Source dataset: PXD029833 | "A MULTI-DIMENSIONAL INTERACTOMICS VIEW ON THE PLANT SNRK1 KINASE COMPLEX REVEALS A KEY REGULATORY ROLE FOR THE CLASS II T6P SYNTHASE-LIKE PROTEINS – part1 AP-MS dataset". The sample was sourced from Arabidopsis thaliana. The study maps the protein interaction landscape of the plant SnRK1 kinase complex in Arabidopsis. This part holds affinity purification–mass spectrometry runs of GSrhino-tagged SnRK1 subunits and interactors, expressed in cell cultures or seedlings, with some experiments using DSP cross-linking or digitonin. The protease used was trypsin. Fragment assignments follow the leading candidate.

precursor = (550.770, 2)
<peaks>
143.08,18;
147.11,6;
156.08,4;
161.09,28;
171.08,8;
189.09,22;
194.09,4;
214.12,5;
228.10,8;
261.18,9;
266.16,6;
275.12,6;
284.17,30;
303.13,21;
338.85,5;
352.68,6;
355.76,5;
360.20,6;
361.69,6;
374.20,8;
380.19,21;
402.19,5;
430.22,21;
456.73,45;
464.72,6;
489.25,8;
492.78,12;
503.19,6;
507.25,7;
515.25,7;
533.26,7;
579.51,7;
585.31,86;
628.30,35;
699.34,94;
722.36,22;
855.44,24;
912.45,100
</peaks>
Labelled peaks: 147.11 y1; 161.09 a2; 171.08 b2-H2O; 189.09 b2; 214.12 int GGV; 228.10 b3-H2O; 266.16 y2-H2O; 284.17 y2; 303.13 b4; 374.20 a5; 402.19 b5; 456.73 y9^2; 507.25 y10^2; 628.30 y5; 699.34 y6; 855.44 y8; 912.45 y9
Best hit: STGGVATQDHK
Certainty: 99%
Molecular formula: C44H73N15O18
Calculated mass: 1099.5258 Da
Share of listed intensity explained: 62%
Bonds covered: 8 of 10
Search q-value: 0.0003
Order not fixed by the main ion series: T7-D9